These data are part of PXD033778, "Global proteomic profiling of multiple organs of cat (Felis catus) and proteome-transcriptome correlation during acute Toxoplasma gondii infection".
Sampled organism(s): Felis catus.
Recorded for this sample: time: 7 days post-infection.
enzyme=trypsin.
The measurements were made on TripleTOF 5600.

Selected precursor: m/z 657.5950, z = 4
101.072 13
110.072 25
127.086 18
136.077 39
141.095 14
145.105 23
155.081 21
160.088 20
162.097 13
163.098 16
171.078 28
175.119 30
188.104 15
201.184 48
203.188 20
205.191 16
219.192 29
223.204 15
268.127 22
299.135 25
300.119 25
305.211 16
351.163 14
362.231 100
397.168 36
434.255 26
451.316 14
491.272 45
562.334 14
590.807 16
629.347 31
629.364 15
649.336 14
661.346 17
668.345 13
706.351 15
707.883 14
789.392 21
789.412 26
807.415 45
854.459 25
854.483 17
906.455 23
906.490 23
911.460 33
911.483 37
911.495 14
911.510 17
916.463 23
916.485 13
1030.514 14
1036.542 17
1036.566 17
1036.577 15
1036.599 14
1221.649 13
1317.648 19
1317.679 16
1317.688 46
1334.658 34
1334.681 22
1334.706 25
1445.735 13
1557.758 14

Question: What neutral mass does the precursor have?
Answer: From (m/z − 1.00728) × 4 we get 2626.351 Da.

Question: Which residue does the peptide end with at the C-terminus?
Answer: Lysine, written K.

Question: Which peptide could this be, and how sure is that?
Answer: {"[iTRAQ8plex]-EQSGTVYLQHADEEREK[iTRAQ8plex]": "fairly high, 90%"}

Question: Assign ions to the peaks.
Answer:
ion	m/z
imm. Q	101.072
imm. H	110.072
imm. Y	136.077
tag ion	305.211
b1	434.255
y1	451.316
y7^2	590.807
b3	649.336
b5-18	789.412
b5	807.415
b6	906.490
y8	1317.679
y9	1445.735

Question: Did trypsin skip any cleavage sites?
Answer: No cut occurred after R15, so the count is 1.

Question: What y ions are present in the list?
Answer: y1, y7, y8 and y9.

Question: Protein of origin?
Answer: Nucleoporin NSP1-like C-terminal domain-containing protein (NUP62, A0ABI7Z3C0), residues 420 to 436.

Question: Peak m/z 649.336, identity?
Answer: m/z 649.336 is assigned as b3, that is, the first 3 residues (EQS), charge 1+.